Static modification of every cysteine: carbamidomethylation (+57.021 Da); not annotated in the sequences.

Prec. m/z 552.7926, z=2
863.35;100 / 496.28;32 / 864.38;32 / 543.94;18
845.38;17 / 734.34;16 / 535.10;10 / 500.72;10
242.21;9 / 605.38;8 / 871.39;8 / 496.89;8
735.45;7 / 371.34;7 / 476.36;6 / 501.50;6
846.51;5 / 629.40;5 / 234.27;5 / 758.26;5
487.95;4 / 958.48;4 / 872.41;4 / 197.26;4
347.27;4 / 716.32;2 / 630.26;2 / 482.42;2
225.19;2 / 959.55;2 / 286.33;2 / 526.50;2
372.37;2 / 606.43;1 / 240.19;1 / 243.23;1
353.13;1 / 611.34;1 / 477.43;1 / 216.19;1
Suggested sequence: LKEEEEISK, probability 0.99
Modifications: none | Molecular formula: C47H81N11O19 | Calculated monoisotopic mass: 1103.5710 Da | Explained intensity: 83% | Order not shown by the fragments: none
Labelled peaks: {"y7": 863.35, "y8++": 496.28, "y7 M+1": 864.38, "parent-H2O++": 543.94, "y7-H2O": 845.38, "y6": 734.34, "b2": 242.21, "y5": 605.38, "b7": 871.39, "y6 M+1": 735.45, "b3": 371.34, "y4": 476.36, "b5": 629.40, "y2": 234.27, "b6": 758.26, "b8": 958.48, "b7 M+1": 872.41, "y3": 347.27, "y6-H2O": 716.32, "b5 M+1": 630.26, "b8 M+1": 959.55, "b3 M+1": 372.37, "y5 M+1": 606.43, "y4 M+1": 477.43}

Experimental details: Source organism: Oryza sativa. Proteolysis was carried out with trypsin. The instrument in this experiment was LTQ Orbitrap. Expect fragment mass errors of up to 0.5 m/z.